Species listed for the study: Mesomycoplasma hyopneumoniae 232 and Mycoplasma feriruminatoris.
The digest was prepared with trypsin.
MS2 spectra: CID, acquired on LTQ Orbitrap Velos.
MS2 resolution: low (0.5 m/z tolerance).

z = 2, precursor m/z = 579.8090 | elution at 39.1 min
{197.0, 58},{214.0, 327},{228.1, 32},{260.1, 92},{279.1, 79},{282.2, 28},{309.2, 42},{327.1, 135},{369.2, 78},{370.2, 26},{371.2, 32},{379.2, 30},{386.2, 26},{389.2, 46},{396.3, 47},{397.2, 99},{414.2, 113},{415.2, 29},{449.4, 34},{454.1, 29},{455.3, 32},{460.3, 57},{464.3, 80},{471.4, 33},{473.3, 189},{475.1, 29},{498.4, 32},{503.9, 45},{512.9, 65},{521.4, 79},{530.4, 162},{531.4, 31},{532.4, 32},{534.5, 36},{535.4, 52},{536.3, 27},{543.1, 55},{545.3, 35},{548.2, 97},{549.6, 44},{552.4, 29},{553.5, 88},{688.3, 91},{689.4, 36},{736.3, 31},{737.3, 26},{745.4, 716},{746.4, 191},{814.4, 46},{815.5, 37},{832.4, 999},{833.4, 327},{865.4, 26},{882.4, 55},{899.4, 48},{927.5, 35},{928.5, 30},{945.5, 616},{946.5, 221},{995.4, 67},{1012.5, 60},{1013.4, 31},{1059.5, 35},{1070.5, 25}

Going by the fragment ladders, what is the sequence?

Taking the precursor at m/z 579.8090 with its charge of 2+, we get a neutral mass of 1157.603 Da.

With water plus a proton (19.018) as the starting point, the y ladder from the C-terminus reads:
y2 260.1: +241.1 = perhaps K/Q + L/I (order unknown)
y3 389.2: +129.1 = E
y4 460.3: +71.1 = A
y6 688.3: +228.0 = perhaps D + L/I, or E + V, or M + P, or N + N (order unknown)
y7 745.4: +57.1 = G
y8 832.4: +87.0 = S
y9 945.5: +113.1 = L/I
y10 1059.5: +114.0 = N
From the last y ion up to MH+: 99.1 = V

b series, read from the N-terminus, beginning at a proton (1.007):
b2 214.0: +213.0 = perhaps G + R, or N + V (order unknown)
b3 327.1: +113.1 = L/I
b4 414.2: +87.1 = S
b? 899.4: +485.2 = a stretch that the mass alone does not identify
b? 1012.5: +113.1 = L/I
The whole peptide (MH+ - H2O) lies 128.1 above the last b ion, matching K/Q

What the steps support is VNLSG[228.0 Da]AEL(K/Q); they leave the rest open. Each L may be isoleucine.

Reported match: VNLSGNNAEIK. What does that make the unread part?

228.0 = NN (calculated 228.086)
Whole peptide: calculated 1157.604 Da, measured 1157.603.

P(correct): 99%
Identified fragments: b(2)-NH3 (197.0) | b(2) (214.0) | y(2) (260.1) | b(3)-H2O (309.2) | b(3) (327.1) | y(3)-H2O (371.2) | a(4) (386.2) | y(3) (389.2) | b(4)-H2O (396.3) | b(4)-NH3 (397.2) | b(4) (414.2) | b(4) iso1 (415.2) | b(5)-NH3 (454.1) | y(4) (460.3) | y(9)-H2O++ (464.3) | y(9)++ (473.3) | y(10)++ (530.4) | y(6) (688.3) | y(6) iso1 (689.4) | y(7) (745.4) | y(7) iso1 (746.4) | y(8)-H2O (814.4) | y(8) (832.4) | y(8) iso1 (833.4) | b(9)-NH3 (882.4) | b(9) (899.4) | y(9)-H2O (927.5) | y(9) (945.5) | y(9) iso1 (946.5) | b(10)-NH3 (995.4) | b(10) (1012.5) | b(10) iso1 (1013.4) | y(10) (1059.5)